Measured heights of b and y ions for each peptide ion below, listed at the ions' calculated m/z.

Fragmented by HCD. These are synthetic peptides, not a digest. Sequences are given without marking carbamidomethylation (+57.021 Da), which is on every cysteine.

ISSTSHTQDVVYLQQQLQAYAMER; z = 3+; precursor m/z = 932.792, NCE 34
175.119[1.000] "y(1)"
201.123[0.195] "b(2)"
506.239[0.232] "y(4)"
669.302[0.229] "y(5)"
740.340[0.339] "y(6)"
868.398[0.493] "y(7)"
957.427[0.301] "b(9)"
981.482[0.266] "y(8)"
1056.496[0.391] "b(10)"
1109.541[0.319] "y(9)"
1155.564[0.285] "b(11)"
1237.599[0.241] "y(10)"
1318.627[0.195] "b(12)"
1365.658[0.276] "y(11)"

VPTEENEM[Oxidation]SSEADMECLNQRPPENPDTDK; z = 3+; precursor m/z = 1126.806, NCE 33
197.128[0.447] "b(2)"
363.187[0.602] "y(3)"
575.267[0.807] "y(5)"
689.310[0.532] "y(6)"
1012.458[1.000] "y(9)"
1168.559[0.558] "y(10)"

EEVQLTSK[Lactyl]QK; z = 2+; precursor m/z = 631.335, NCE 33
147.113[0.140] "y(1)"
259.092[0.627] "b(2)"
275.171[0.123] "y(2)"
358.161[0.086] "b(3)"
475.287[0.197] "y(3)"
486.219[0.054] "b(4)"
502.293[0.025] "y(8)^2+"
562.320[0.454] "y(4)"
599.304[0.018] "b(5)"
663.367[1.000] "y(5)"
776.451[0.857] "y(6)"
904.510[0.427] "y(7)"
1003.578[0.292] "y(8)"
1132.621[0.026] "y(9)"

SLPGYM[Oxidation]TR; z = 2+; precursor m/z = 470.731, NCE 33
175.119[0.218] "y(1)"
201.123[0.103] "b(2)"
276.167[0.031] "y(2)"
293.636[0.010] "y(4)^2+"
370.673[1.000] "y(6)^2+"
423.202[0.046] "y(3)"
586.265[0.148] "y(4)"
643.287[0.664] "y(5)"
740.340[0.396] "y(6)"

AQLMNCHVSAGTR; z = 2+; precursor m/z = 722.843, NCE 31
175.119[0.993] "y(1)"
200.103[1.000] "b(2)"
313.187[0.282] "b(3)"
333.188[0.127] "y(3)"
364.196[0.018] "y(7)^2+"
404.225[0.105] "y(4)"
428.184[0.022] "b(7)^2+"
491.257[0.320] "y(5)"
501.233[0.132] "y(9)^2+"
521.234[0.091] "b(9)^2+"
566.753[0.064] "y(10)^2+"
590.326[0.182] "y(6)"
623.295[0.220] "y(11)^2+"
718.301[0.088] "b(6)"
727.385[0.244] "y(7)"
855.360[0.006] "b(7)"
887.415[0.241] "y(8)"
954.428[0.025] "b(8)"
1001.458[0.382] "y(9)"
1041.460[0.021] "b(9)"
1112.498[0.106] "b(10)"
1132.499[0.211] "y(10)"
1245.583[0.179] "y(11)"
1270.567[0.014] "b(12)"

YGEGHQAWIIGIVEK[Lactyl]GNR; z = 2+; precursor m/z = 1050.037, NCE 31
175.119[0.642] "y(1)"
221.092[0.051] "b(2)"
289.162[0.063] "y(2)"
346.183[0.414] "y(3)"
350.135[0.116] "b(3)"
407.156[0.039] "b(4)"
544.215[0.777] "b(5)"
546.299[0.268] "y(4)"
578.283[0.006] "b(10)^2+"
672.274[0.872] "b(6)"
675.342[0.271] "y(5)"
714.404[0.068] "y(12)^2+"
743.311[0.681] "b(7)"
774.410[0.354] "y(6)"
846.963[0.168] "y(14)^2+"
875.473[0.119] "y(15)^2+"
887.495[0.208] "y(7)"
929.390[0.424] "b(8)"
939.995[0.064] "y(16)^2+"
944.516[1.000] "y(8)"
962.981[0.062] "b(17)^2+"
968.505[0.103] "y(17)^2+"
1042.474[0.884] "b(9)"
1057.600[0.998] "y(9)"
1155.558[0.301] "b(10)"
1170.684[0.627] "y(10)"
1212.580[0.090] "b(11)"
1325.664[0.199] "b(12)"
1356.763[0.487] "y(11)"
1424.732[0.045] "b(13)"
1427.801[0.563] "y(12)"
1553.775[0.021] "b(14)"
1555.859[0.514] "y(13)"
1749.939[0.008] "y(15)"

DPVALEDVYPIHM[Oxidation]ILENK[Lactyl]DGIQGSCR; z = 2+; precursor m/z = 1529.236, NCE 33
312.155[0.358] "b(3)"
383.193[1.000] "b(4)"
496.277[0.619] "b(5)"
625.319[0.503] "b(6)"

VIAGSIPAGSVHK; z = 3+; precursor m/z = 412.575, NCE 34
147.113[0.134] "y(1)"
213.160[0.234] "b(2)"
284.172[0.374] "y(2)"
284.197[0.022] "b(3)"
341.218[0.016] "b(4)"
348.195[0.303] "y(7)^2+"
383.240[0.051] "y(3)"
428.250[0.037] "b(5)"
470.272[0.040] "y(4)"
527.294[0.249] "y(5)"
598.331[0.329] "y(6)"
695.383[1.000] "y(7)"
808.468[0.019] "y(8)"
895.500[0.017] "y(9)"
952.521[0.043] "y(10)"

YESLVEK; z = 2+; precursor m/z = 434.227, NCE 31
147.113[0.233] "y(1)"
276.155[0.351] "y(2)"
293.113[0.308] "b(2)"
352.695[0.001] "y(6)^2+"
375.224[0.267] "y(3)"
380.145[0.045] "b(3)"
488.308[0.098] "y(4)"
493.229[0.013] "b(4)"
575.340[1.000] "y(5)"
592.298[0.005] "b(5)"
704.383[0.483] "y(6)"

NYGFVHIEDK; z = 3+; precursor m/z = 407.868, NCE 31
147.113[0.585] "y(1)"
252.637[0.023] "y(4)^2+"
262.140[0.632] "y(2)"
278.114[0.090] "b(2)"
321.166[0.859] "y(5)^2+"
335.135[0.019] "b(3)"
359.669[0.008] "b(6)^2+"
370.701[1.000] "y(6)^2+"
391.182[0.287] "y(3)"
416.211[0.005] "b(7)^2+"
444.235[0.910] "y(7)^2+"
472.745[0.731] "y(8)^2+"
504.266[0.590] "y(4)"
538.246[0.006] "b(9)^2+"
554.277[0.239] "y(9)^2+"
641.325[0.857] "y(5)"
718.331[0.002] "b(6)"
740.394[0.272] "y(6)"
887.462[0.080] "y(7)"
944.484[0.146] "y(8)"

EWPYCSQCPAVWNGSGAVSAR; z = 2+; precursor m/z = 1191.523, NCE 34
175.119[0.121] "y(1)"
246.156[0.050] "y(2)"
316.129[0.091] "b(2)"
333.188[0.119] "y(3)"
432.257[0.066] "y(4)"
503.294[0.028] "y(5)"
560.315[0.075] "y(6)"
647.347[0.059] "y(7)"
704.369[0.179] "y(8)"
818.411[0.244] "y(9)"
1004.491[0.698] "y(10)"
1103.559[0.199] "y(11)"
1174.596[0.074] "y(12)"
1271.649[1.000] "y(13)"
1431.680[0.351] "y(14)"
1559.738[0.054] "y(15)"
1646.770[0.182] "y(16)"
1806.801[0.091] "y(17)"